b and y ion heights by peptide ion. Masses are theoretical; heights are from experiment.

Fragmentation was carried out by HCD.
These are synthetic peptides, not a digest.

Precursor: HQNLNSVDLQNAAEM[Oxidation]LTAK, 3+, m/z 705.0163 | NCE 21
> 147.113  258 <y1>
> 218.150  167 <y2>
> 319.198  169 <y3>
> 397.201  136 <b7^2>
> 454.715  262 <b8^2>
> 482.742  85 <y9^2>
> 493.252  77 <b4>
> 511.257  417 <b9^2>
> 546.771  181 <y10^2>
> 579.317  79 <y5>
> 603.313  114 <y11^2>
> 607.295  151 <b5>
> 632.307  999 <b11^2>
> 667.826  935 <b12^2>
> 694.327  299 <b6>
> 703.345  75 <b13^2>
> 708.360  402 <y6>
> 710.361  66 <y13^2>
> 779.397  930 <y7>
> 793.395  300 <b7>
> 841.384  138 <b15^2>
> 850.434  520 <y8>
> 908.422  754 <b8>
> 948.449  117 <b17^2>
> 964.477  661 <y9>
> 1021.506  253 <b9>
> 1092.535  183 <y10>
> 1263.608  204 <b11>
> 1320.646  90 <y12>

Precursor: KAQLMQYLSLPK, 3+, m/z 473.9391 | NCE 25
> 147.113  43 <y1>
> 200.139  26 <b2>
> 221.145  8 <b4^2>
> 222.644  8 <y4^2>
> 244.166  776 <y2>
> 279.186  91 <y5^2>
> 286.665  87 <b5^2>
> 328.198  105 <b3>
> 350.694  132 <b6^2>
> 357.250  126 <y3>
> 360.718  83 <y6^2>
> 424.747  33 <y7^2>
> 432.226  64 <b7^2>
> 441.282  999 <b4>
> 444.282  894 <y4>
> 488.768  7 <b8^2>
> 490.268  26 <y8^2>
> 532.284  17 <b9^2>
> 546.810  8 <y9^2>
> 557.366  672 <y5>
> 572.323  646 <b5>
> 637.352  2 <b11^2>
> 700.381  501 <b6>
> 720.429  791 <y6>
> 848.488  251 <y7>
> 863.444  267 <b7>
> 976.528  9 <b8>
> 979.528  12 <y8>
> 1063.560  9 <b9>
> 1176.645  2 <b10>

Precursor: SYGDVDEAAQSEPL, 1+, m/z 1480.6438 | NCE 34
> 229.155  999 <y2>
> 251.103  582 <b2>
> 423.151  903 <b4>
> 522.219  430 <b5>
> 637.246  434 <b6>
> 766.289  257 <b7>
> 837.326  394 <b8>

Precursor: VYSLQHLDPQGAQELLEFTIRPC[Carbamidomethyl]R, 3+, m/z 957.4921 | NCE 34
> 175.119  178 <y1>
> 263.139  77 <b2>
> 350.171  63 <b3>
> 432.202  84 <y3>
> 728.373  83 <b6>
> 845.441  57 <y14^2>
> 956.484  67 <b8>
> 957.996  999 <y16^2>
> 1015.510  126 <y17^2>
> 1072.052  71 <y18^2>
> 1140.581  104 <y19^2>
> 1304.669  46 <y22^2>

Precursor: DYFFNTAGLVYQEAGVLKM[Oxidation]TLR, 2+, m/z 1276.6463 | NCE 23
> 175.119  490 <y1>
> 664.381  438 <y5>
> 777.465  680 <y6>
> 859.362  338 <b7>
> 933.555  726 <y8>
> 990.533  454 <y18^2>
> 1004.592  324 <y9>
> 1029.468  579 <b9>
> 1064.067  365 <y19^2>
> 1128.536  538 <b10>
> 1137.601  335 <y20^2>
> 1219.133  999 <y21^2>
> 1261.693  446 <y11>
> 1424.757  539 <y12>

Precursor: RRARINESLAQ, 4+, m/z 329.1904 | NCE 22
> 147.076  232 <y1>
> 218.114  21 <y2>
> 299.511  160 <b7^3>
> 328.521  999 <b8^3>
> 366.216  670 <b9^3>
> 389.895  560 <b10^3>
> 448.762  59 <b7^2>
> 492.278  286 <b8^2>
> 548.820  738 <b9^2>
> 584.339  76 <b10^2>

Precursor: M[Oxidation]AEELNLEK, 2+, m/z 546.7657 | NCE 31
> 147.113  269 <y1>
> 219.080  488 <b2>
> 276.155  233 <y2>
> 348.122  246 <b3>
> 389.239  167 <y3>
> 477.165  77 <b4>
> 503.282  381 <y4>
> 590.249  40 <b5>
> 616.366  385 <y5>
> 704.292  43 <b6>
> 745.409  629 <y6>
> 817.376  40 <b7>
> 874.452  999 <y7>
> 945.489  450 <y8>

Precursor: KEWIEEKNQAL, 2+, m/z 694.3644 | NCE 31
> 132.102  279 <y1>
> 203.139  200 <y2>
> 258.145  627 <b2>
> 444.224  569 <b3>
> 445.241  181 <y4>
> 557.308  925 <b4>
> 573.336  423 <y5>
> 593.299  379 <b9^2>
> 628.817  490 <b10^2>
> 686.351  999 <b5>
> 702.378  412 <y6>
> 815.393  560 <b6>
> 831.421  881 <y7>
> 943.488  434 <b7>
> 944.505  646 <y8>
> 1130.584  595 <y9>
> 1259.627  309 <y10>

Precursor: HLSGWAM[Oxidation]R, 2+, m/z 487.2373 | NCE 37
> 175.119  211 <y1>
> 251.150  999 <b2>
> 338.182  20 <b3>
> 581.283  21 <b5>
> 636.292  32 <y5>
> 652.320  26 <b6>
> 723.324  309 <y6>
> 836.408  125 <y7>

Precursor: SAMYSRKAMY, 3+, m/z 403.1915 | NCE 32
> 159.076  325 <b2>
> 182.081  645 <y1>
> 313.122  111 <y2>
> 378.197  49 <y6^2>
> 459.729  389 <y7^2>
> 512.254  52 <y4>
> 525.249  326 <y8^2>
> 560.768  140 <y9^2>
> 668.355  66 <y5>
> 755.387  999 <y6>
> 918.450  968 <y7>
> 1049.491  60 <y8>

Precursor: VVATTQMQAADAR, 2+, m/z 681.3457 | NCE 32
> 175.119  90 <y1>
> 199.144  999 <b2>
> 246.156  919 <y2>
> 270.181  301 <b3>
> 316.162  6 <y6^2>
> 361.183  127 <y3>
> 371.229  76 <b4>
> 381.682  11 <y7^2>
> 432.220  165 <y4>
> 445.711  37 <y8^2>
> 472.277  14 <b5>
> 496.235  53 <y9^2>
> 503.257  348 <y5>
> 546.759  21 <y10^2>
> 600.335  30 <b6>
> 631.316  502 <y6>
> 631.812  7 <y12^2>
> 731.376  18 <b7>
> 762.356  752 <y7>
> 859.434  9 <b8>
> 890.415  503 <y8>
> 930.471  9 <b9>
> 991.463  587 <y9>
> 1092.510  488 <y10>
> 1163.547  847 <y11>
> 1262.616  34 <y12>

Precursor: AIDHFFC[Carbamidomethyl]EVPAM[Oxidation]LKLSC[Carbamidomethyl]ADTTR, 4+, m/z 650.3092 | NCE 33
> 175.119  104 <y1>
> 185.128  140 <b2>
> 276.167  25 <y2>
> 300.155  29 <b3>
> 362.158  18 <y6^2>
> 366.179  24 <b6^2>
> 377.214  113 <y3>
> 437.214  65 <b4>
> 446.195  55 <b7^2>
> 492.241  56 <y4>
> 493.915  397 <y13^3>
> 510.716  58 <b8^2>
> 526.264  72 <y9^2>
> 563.278  96 <y5>
> 584.283  144 <b5>
> 656.323  145 <y11^2>
> 691.842  170 <y12^2>
> 723.309  78 <y6>
> 731.351  224 <b6>
> 740.368  999 <y13^2>
> 789.903  36 <y14^2>
> 810.341  225 <y7>
> 891.382  116 <b7>
> 923.425  307 <y8>
> 1020.424  447 <b8>
> 1051.520  136 <y9>
> 1119.493  84 <b9>
> 1164.604  88 <y10>

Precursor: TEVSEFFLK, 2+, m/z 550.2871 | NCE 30
> 147.113  63 <y1>
> 231.098  869 <b2>
> 260.197  76 <y2>
> 330.166  52 <b3>
> 385.708  14 <y6^2>
> 407.265  102 <y3>
> 546.241  4 <b5>
> 554.334  133 <y4>
> 683.376  94 <y5>
> 770.408  658 <y6>
> 869.477  999 <y7>
> 998.519  65 <y8>

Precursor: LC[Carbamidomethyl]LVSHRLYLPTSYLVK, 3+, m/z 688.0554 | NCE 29
> 147.113  496 <y1>
> 246.181  189 <y2>
> 274.122  541 <b2>
> 387.206  215 <b3>
> 404.234  207 <y7^2>
> 490.279  189 <b8^2>
> 571.811  381 <b9^2>
> 628.353  300 <b10^2>
> 745.430  152 <y12^2>
> 770.919  142 <b13^2>
> 788.946  512 <y13^2>
> 807.461  462 <y7>
> 838.480  844 <y14^2>
> 852.451  308 <b14^2>
> 866.466  105 <b7>
> 895.022  999 <y15^2>
> 908.993  186 <b15^2>
> 975.037  453 <y16^2>
> 1255.698  140 <b10>